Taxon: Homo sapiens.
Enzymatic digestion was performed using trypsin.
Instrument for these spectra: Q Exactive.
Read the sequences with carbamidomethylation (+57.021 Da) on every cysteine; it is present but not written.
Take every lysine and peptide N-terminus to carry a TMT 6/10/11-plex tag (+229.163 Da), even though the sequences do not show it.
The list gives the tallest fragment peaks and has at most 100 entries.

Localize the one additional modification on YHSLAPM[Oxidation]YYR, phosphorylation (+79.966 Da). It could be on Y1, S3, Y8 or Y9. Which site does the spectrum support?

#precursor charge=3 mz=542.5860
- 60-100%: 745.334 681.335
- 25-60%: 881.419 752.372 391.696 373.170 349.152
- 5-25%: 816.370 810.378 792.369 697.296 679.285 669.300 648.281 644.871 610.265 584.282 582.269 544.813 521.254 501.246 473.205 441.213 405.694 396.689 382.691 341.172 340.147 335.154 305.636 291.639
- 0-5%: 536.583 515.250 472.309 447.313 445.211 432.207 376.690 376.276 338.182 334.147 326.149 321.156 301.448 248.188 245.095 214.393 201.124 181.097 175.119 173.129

The modification is on Y1: Y[Phospho]HSLAPM[Oxidation]YYR. A fit to b2++ at 305.636, b1 at 473.205 and b2 at 610.265 is obtained with Y1 and not with S3. The ions b3++ at 349.152, y5 at 745.334 and b5 at 881.419 fit Y1 and not Y8. b3++ at 349.152, y5 at 745.334 and b5 at 881.419 can be matched with the modification on Y1, but not with it on Y9.

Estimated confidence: 99%
Ion assignments:
  173.129 internal SL-CO
  175.119 y1
  201.124 internal SL
  245.095 internal PM[Oxidation]
  305.636 b2++
  321.156 y2-NH3
  338.182 y2
  340.147 b3-H2O++
  341.172 y5-CH4SO++
  349.152 b3++
  373.170 y5++
  396.689 b4-H2O++
  405.694 b4++
  432.207 b5-H2O++
  441.213 b5++
  445.211 a1
  473.205 b1
  501.246 y3
  521.254 p-CH4SO+++
  536.583 p-H2O+++
  582.269 a2
  584.282 y4-CH4SO
  610.265 b2
  648.281 y4
  669.300 a3
  679.285 b3-H2O
  681.335 y5-CH4SO
  697.296 b3
  745.334 y5
  752.372 y6-CH4SO
  792.369 b4-H2O
  810.378 b4
  816.370 y6
  881.419 b5